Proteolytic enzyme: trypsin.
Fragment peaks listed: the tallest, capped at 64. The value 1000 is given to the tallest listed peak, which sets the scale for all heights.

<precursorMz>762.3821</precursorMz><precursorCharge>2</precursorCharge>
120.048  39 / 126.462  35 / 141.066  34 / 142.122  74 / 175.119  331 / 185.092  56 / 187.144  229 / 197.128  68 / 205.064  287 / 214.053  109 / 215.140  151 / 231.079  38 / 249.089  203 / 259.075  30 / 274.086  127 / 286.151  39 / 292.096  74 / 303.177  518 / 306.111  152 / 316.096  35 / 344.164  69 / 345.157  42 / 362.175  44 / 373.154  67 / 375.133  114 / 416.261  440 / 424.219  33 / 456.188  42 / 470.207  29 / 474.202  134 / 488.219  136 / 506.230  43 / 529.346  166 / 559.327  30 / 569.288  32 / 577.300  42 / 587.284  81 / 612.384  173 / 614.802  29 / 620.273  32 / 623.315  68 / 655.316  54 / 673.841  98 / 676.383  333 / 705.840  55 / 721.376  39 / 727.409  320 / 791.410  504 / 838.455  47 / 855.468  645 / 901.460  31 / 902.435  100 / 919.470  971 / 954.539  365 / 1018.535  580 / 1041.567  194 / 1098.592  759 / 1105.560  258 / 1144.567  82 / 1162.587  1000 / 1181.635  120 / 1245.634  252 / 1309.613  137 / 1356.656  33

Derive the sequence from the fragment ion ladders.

Precursor m/z 762.3821, charge 2+, neutral mass 1522.750 Da.

y-ion series, C-terminus onward, starting at 19.018 (water plus a proton):
y1 175.119: +156.101 = R
y2 303.177: +128.058 = Q
y3 416.261: +113.084 = L/I
y4 529.346: +113.085 = L/I
y5 676.383: +147.037 = M(+15.99)
y6 791.410: +115.027 = D
y7 919.470: +128.060 = Q
y8 1018.535: +99.065 = V
y9 1105.560: +87.025 = S
y10 1162.587: +57.027 = G
y11 1309.613: +147.026 = M(+15.99)
Whole peptide (MH+) minus the last y ion: 214.14 = a gap that could be L/I + T

b series, read from the N-terminus, beginning at a proton (1.007):
b2 215.140: +214.133 = a gap that could be L/I + T
b3 362.175: +147.035 = M(+15.99)
b5 506.230: +144.055 = a gap that could be G + S

Result: [gap 214.133]M[+15.9949]GSVQDM[+15.9949]LLQR, incomplete where a mass is shown. I and L are not distinguished.

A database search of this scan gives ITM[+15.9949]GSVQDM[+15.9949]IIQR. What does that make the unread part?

214.133 Da is IT, whose residues add up to 214.132.
Calculated mass 1522.748 Da; observed 1522.750 Da.

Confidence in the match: confident
Peak annotations: [(175.119, "y1+"), (303.177, "y2+"), (416.261, "y3+"), (529.346, "y4+"), (676.383, "y5+"), (791.410, "y6+"), (919.470, "y7+"), (1018.535, "y8+"), (1105.560, "y9+"), (1162.587, "y10+"), (1309.613, "y11+"), (655.316, "y11++"), (705.840, "y12++"), (215.140, "b2+"), (362.175, "b3+"), (506.230, "b5+"), (286.151, "y2-NH3+"), (612.384, "y5-CH4SO+"), (727.409, "y6-CH4SO+"), (855.468, "y7-CH4SO+"), (901.460, "y7-H2O+"), (902.435, "y7-NH3+"), (954.539, "y8-CH4SO+"), (1041.567, "y9-CH4SO+"), (1098.592, "y10-CH4SO+"), (1144.567, "y10-H2O+"), (1245.634, "y11-CH4SO+"), (623.315, "y11-CH4SO++"), (673.841, "y12-CH4SO++"), (197.128, "b2-H2O+"), (344.164, "b3-H2O+"), (488.219, "b5-H2O+"), (587.284, "b6-H2O+"), (187.144, "a2+"), (205.064, "int M[+15.9949]G"), (231.079, "int TM[+15.9949]-H2O"), (249.089, "int TM[+15.9949]"), (274.086, "int M[+15.9949]GS-H2O"), (292.096, "int M[+15.9949]GS"), (306.111, "int TM[+15.9949]G")]